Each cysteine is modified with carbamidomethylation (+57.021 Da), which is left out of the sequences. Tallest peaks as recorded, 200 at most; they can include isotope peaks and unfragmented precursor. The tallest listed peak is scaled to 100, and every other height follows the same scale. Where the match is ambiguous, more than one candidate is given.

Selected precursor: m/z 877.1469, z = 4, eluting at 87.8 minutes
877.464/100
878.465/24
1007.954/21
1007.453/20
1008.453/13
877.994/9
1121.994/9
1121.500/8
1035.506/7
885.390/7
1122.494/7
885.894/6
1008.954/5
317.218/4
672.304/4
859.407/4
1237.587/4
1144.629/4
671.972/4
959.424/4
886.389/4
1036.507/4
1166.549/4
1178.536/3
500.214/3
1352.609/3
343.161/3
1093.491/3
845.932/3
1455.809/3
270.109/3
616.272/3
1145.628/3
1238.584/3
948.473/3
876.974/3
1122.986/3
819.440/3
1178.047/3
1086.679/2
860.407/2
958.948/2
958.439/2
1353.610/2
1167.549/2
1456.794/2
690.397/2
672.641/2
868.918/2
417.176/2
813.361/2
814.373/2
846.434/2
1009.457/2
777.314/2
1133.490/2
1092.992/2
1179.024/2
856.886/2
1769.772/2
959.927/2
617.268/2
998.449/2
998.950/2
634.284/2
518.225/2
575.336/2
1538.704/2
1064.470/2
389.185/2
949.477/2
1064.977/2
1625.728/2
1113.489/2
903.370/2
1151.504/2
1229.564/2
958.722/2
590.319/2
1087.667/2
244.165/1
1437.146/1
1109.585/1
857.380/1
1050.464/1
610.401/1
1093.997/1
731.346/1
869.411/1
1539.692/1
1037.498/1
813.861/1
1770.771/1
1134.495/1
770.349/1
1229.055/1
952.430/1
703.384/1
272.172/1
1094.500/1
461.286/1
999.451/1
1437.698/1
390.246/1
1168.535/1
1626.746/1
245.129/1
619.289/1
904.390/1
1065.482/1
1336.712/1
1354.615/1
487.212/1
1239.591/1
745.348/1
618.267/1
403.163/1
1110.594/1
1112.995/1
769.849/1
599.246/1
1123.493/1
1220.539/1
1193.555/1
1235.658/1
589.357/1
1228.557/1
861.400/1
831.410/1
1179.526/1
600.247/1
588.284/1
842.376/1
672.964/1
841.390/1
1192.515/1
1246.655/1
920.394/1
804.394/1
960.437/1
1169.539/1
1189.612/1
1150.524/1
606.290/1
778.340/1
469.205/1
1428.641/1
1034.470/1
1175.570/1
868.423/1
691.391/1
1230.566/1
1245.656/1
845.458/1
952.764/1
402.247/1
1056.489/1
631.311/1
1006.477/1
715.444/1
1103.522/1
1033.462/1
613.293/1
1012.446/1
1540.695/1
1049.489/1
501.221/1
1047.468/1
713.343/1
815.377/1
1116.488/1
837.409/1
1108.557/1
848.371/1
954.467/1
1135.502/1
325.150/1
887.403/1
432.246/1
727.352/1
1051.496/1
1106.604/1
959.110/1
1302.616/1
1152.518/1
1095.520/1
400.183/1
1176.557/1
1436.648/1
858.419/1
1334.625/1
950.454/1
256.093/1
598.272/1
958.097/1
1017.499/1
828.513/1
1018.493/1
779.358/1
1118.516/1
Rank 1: NVEGSFPGDFTLGGNPFGSSWDAMSEETQASKR [0.99]
Modifications: none; Molecular formula: C151H221N41O54S; Theoretical neutral mass: 3504.5528 Da; Matched intensity: 46%; Bond coverage: 25 of 32; Neutral mass: 3504.558 Da; Residues the ladder does not order: N1-E3, G8-D9, P16-F17, T28-Q29, S31-R33
Ion assignments: y18^2 isotope = 1007.95 | y18^2 = 1007.45 | y18^2 2nd isotope = 1008.45 | y21^2 isotope = 1121.99 | y21^2 = 1121.50 | y9 = 1035.51 | y16^2 = 885.39 | y21^2 2nd isotope = 1122.49 | y16^2 isotope = 885.89 | y18^2 3rd isotope = 1008.95 | y18^3 isotope = 672.30 | y11 = 1237.59 | y18^3 = 671.97 | y16^2 2nd isotope = 886.39 | y9 isotope = 1036.51 | y10 = 1166.55 | y12 = 1352.61 | b3 = 343.16 | y20^2 isotope = 1093.49 | internal PGD = 270.11 | b6-18 = 616.27 | y11 isotope = 1238.58 | y8 = 948.47 | y21^2 3rd isotope = 1122.99 | y7 = 819.44 | y22^2 = 1178.05 | y27^3 isotope = 958.44 | y12 isotope = 1353.61 | y10 isotope = 1167.55 | y6 = 690.40 | y18^3 2nd isotope = 672.64 | internal FPGD = 417.18 | y14^2 = 813.36 | b11-18 = 1133.49 | y20^2 = 1092.99 | y15^2 = 856.89 | y16 = 1769.77 | b6-17 = 617.27 | y18-18^2 = 998.45 | y18-18^2 isotope = 998.95 | b6 = 634.28 | internal PGDFT = 518.23 | y13 = 1538.70 | y19^2 = 1064.47 | internal GSFP = 389.19 | y8 isotope = 949.48 | y19^2 isotope = 1064.98 | y14 = 1625.73 | y21-17^2 isotope = 1113.49 | b9 = 903.37 | b11 = 1151.50 | y23^2 2nd isotope = 1229.56 | y27^2 isotope = 1437.15 | b10 = 1050.46 | y20^2 2nd isotope = 1094.00 | b7 = 731.35 | y14^2 isotope = 813.86 | y16 isotope = 1770.77 | b11-18 isotope = 1134.50 | b8-18 = 770.35 | y23^2 isotope = 1229.06 | y20^2 3rd isotope = 1094.50 | y4 = 461.29 | y18-18^2 2nd isotope = 999.45 | y3 = 390.25 | internal FP = 245.13 | y11^2 = 619.29 | y19^2 2nd isotope = 1065.48 | y12 2nd isotope = 1354.62 | b5 = 487.21 | y11 2nd isotope = 1239.59 | b6-17 isotope = 618.27 | y21-17^2 = 1113.00 | y13^2 = 769.85 | y11-17 = 1220.54 | y23^2 = 1228.56 | a6 = 606.29 | b5-18 = 469.21 | internal PGDFTL = 631.31 | y15-17^2 = 848.37 | b11-18 2nd isotope = 1135.50 | b3-18 = 325.15 | b4 = 400.18 | y27^2 = 1436.65 | y12-18 = 1334.63 | y27^3 = 958.10 | y9-18 = 1017.50

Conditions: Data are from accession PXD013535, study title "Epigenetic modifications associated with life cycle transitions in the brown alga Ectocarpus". This one is from Ectocarpus siliculosus. Sample conditions: strain: Ec32; material: histones from isolated nuclei; extract: acid-extracted histones, SDS-PAGE gel band, protease digest. Protease for the digest: trypsin. Instrument: Q Exactive HF-X (fragmentation by HCD).